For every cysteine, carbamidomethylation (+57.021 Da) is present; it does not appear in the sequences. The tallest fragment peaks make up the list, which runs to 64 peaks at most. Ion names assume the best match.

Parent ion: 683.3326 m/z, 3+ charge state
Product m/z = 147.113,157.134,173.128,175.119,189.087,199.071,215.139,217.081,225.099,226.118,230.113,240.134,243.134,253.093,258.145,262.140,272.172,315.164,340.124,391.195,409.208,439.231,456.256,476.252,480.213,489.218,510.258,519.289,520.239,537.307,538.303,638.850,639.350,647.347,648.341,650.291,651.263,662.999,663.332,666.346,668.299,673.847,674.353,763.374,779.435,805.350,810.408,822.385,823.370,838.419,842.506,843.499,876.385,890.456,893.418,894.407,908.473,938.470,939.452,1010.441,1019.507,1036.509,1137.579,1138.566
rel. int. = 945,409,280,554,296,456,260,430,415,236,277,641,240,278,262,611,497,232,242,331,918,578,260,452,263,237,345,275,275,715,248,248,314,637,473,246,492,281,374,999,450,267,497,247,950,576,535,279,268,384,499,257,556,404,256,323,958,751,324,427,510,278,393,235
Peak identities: 147.113 [y(1)], 262.140 [y(2)], 409.208 [y(3)], 537.307 [y(4)], 666.346 [y(5)], 779.435 [y(6)], 908.473 [y(7)], 1137.579 [y(9)], 217.081 [b(2)], 391.195 [y(3)-H2O], 519.289 [y(4)-H2O], 648.341 [y(5)-H2O], 890.456 [y(7)-H2O], 1019.507 [y(8)-NH3], 510.258 [y(8)-NH3++], 199.071 [b(2)-H2O], 893.418 [b(8)-H2O], 189.087 [a(2)], 215.139 [int. EL-CO], 225.099 [int. SH], 230.113 [int. TQ], 240.134 [int. EK-H2O], 243.134 [int. EL], 253.093 [int. HD], 258.145 [int. EK], 340.124 [int. SHD], 520.239 [int. EKFD]
Best candidate: ESISHDK[+43.0058]ATQELEKFDK [likely, 80%]

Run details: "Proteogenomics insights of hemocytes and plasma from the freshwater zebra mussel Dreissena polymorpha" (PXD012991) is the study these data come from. The sample under study is from Dreissena polymorpha. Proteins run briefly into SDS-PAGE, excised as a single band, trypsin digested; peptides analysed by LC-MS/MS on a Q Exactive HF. Proteolysis: trypsin.